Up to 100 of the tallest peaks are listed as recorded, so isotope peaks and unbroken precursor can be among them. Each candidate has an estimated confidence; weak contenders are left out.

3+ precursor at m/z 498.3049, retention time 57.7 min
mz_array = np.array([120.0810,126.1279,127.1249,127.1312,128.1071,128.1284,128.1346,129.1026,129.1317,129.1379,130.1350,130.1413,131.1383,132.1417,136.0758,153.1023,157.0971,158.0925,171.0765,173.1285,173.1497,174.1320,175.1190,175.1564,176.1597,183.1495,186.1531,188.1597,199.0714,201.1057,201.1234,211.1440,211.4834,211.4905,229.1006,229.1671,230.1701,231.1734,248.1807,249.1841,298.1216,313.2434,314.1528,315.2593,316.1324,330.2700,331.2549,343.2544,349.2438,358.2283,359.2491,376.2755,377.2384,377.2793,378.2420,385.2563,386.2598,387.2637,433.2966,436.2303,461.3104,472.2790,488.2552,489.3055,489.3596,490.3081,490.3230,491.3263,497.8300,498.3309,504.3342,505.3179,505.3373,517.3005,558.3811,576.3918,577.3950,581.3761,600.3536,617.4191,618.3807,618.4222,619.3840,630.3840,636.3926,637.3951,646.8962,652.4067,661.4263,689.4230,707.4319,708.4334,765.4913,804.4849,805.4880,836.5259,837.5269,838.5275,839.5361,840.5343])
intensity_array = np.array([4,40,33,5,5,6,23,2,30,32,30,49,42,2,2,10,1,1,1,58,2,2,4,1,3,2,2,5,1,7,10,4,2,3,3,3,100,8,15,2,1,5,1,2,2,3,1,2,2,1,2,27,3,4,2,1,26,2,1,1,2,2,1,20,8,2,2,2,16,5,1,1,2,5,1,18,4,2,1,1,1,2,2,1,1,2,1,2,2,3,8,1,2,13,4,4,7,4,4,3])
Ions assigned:
mz,ion
126.13,reporter ion
127.12,reporter ion
127.13,reporter ion
128.13,reporter ion
128.13,reporter ion
129.13,reporter ion
129.14,reporter ion
130.14,reporter ion
130.14,reporter ion
131.14,reporter ion
132.14,reporter ion isotope
173.13,a2
174.13,a2 isotope
201.12,b2
230.17,cleaved tag
231.17,cleaved tag isotope
298.12,int. PMS-18
314.15,b3-18
316.13,int. PMS
359.25,y1-17
376.28,y1
377.28,y1 isotope
489.36,y2
558.38,y3-18
576.39,y3
577.40,y3 isotope
581.38,y6^2+
646.90,y7^2+
661.43,a4
689.42,b4
707.43,y4
708.43,y4 isotope
804.48,y5
805.49,y5 isotope
Plausible peptides:
* SIMK[TMT6plex]PMSLK[TMT6plex]	99%
Modifications: a TMT 6/10/11-plex tag on K4 and a TMT 6/10/11-plex tag on K9
Mass error: +0.4 ppm
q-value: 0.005
Source protein: 3-hydroxyanthranilate 3,4-dioxygenase (Haao, Q78JT3)
Residues: 176-184
Order taken from the database: S1-I2

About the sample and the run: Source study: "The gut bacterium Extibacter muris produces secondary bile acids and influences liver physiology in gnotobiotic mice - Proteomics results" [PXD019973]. This one is from Mus musculus. Mice were colonized from birth with the minimal microbiota Oligo-MM with or without Extibacter muris and fed a low-fat or high-fat diet for eight weeks. Liver proteomes were measured by TMT-labelled untargeted proteomics to assess the effect of E. muris colonization. Sample conditions: material: liver. Protease: trypsin. Spectra from Q Exactive HF.